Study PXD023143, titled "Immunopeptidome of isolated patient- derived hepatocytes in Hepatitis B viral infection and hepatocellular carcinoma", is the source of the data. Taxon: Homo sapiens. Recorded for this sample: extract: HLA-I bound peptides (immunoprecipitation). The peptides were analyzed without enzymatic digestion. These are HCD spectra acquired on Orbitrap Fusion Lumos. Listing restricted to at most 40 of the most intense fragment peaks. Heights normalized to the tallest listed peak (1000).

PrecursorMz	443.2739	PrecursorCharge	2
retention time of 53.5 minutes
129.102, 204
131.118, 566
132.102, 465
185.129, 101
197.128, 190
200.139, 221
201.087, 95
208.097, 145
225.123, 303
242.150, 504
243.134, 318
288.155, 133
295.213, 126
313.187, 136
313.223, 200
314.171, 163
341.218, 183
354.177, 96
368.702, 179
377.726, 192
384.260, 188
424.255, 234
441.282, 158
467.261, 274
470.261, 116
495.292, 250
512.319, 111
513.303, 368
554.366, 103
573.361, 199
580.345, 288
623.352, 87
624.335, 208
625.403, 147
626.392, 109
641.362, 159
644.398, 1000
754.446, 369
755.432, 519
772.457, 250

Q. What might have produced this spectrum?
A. LQAKLAEI - 0.99

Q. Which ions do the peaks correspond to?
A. 132.102 (y1), 573.361 (y5), 644.398 (y6), 772.457 (y7), 242.150 (b2), 313.187 (b3), 441.282 (b4), 554.366 (b5), 625.403 (b6), 754.446 (b7), 377.726 (b7++), 243.134 (y2-H2O), 314.171 (y3-H2O), 626.392 (y6-H2O), 755.432 (y7-NH3), 225.123 (b2-NH3), 424.255 (b4-NH3), 185.129 (int LA), 200.139 (int AK), 201.087 (int AE), 313.223 (int AKL), 384.260 (int AKLA)

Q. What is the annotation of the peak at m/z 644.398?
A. m/z: 644.398 | Ion: y6 | Description: the last 6 residues (AKLAEI), charge 1+

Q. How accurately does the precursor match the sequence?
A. The computed m/z is 443.2738; the error is therefore +0.1 ppm.

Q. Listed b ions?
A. b2, b3, b4, b5, b6 and b7.